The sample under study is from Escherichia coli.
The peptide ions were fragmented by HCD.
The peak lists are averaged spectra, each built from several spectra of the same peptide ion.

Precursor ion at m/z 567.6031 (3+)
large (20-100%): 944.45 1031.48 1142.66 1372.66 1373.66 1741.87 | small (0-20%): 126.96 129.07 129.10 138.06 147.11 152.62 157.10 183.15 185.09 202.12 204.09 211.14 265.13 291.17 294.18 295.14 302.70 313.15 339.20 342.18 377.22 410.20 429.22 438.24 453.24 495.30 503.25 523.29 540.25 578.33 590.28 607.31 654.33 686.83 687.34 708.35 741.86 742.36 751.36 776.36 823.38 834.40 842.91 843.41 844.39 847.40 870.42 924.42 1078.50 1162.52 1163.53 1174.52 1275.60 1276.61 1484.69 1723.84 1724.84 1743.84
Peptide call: SPQPLM[+15.9949]SPAWSPDGSK, probability 0.99
Modifications: oxidation on M6 | Molecular formula: C74H113N19O25S | Calculated mass: 1699.7876 Da | Explained intensity: 26% | Cleavages seen: 12 of 15 | Protein: Tol-Pal system protein TolB (tolB, P0A855) | Residues the ladder does not order: S1-P2, P12-D13, G14-S15
Peak identities:
- 147.11: y1
- 291.17: y3
- 503.25: y5
- 590.28: y6
- 776.36: y7
- 847.40: y8
- 944.45: y9
- 1031.48: y10
- 185.09: b2
- 313.15: b3
- 410.20: b4
- 523.29: b5
- 129.10: y1-18
- 295.14: b3-18
- 157.10: a2
- 495.30: a5
- 339.20: int. QPL